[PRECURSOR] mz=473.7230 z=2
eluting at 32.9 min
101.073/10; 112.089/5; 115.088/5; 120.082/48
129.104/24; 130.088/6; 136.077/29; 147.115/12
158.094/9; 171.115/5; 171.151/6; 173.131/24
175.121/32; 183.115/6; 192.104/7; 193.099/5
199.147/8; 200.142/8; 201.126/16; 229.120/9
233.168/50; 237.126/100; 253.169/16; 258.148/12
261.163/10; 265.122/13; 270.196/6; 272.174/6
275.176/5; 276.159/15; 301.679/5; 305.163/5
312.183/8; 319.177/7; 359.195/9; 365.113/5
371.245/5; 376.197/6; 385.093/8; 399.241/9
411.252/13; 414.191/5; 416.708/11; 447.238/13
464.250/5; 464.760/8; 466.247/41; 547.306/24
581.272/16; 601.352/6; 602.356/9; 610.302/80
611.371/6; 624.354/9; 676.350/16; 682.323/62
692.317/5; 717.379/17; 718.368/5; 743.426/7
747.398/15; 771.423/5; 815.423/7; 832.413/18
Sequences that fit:
* TYTDFGSR 0.99
PTMs: none
Chemical formula: C41H59N11O15
Share of listed intensity explained: 38%
Backbone bonds with an ion: 5 of 7
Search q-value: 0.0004
Fragment annotation:
175.121  y1
319.177  y3
466.247  y4
581.272  y5
682.323  y6
265.122  b2
158.094  y1-NH3
414.191  y7-H2O++
237.126  a2
112.089  Imm-R-NH3
120.082  Imm-F
136.077  Imm-Y

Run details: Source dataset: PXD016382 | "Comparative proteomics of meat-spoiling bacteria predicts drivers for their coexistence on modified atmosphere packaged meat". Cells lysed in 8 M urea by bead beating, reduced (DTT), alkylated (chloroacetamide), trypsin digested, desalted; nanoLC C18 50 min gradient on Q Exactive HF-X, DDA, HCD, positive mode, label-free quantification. Experimental condition: material: bacterial cells; medium: meat simulation medium; time: exponential growth phase. The protease used was trypsin. Spectra were acquired by HCD fragmentation; the instrument was Q Exactive HF-X.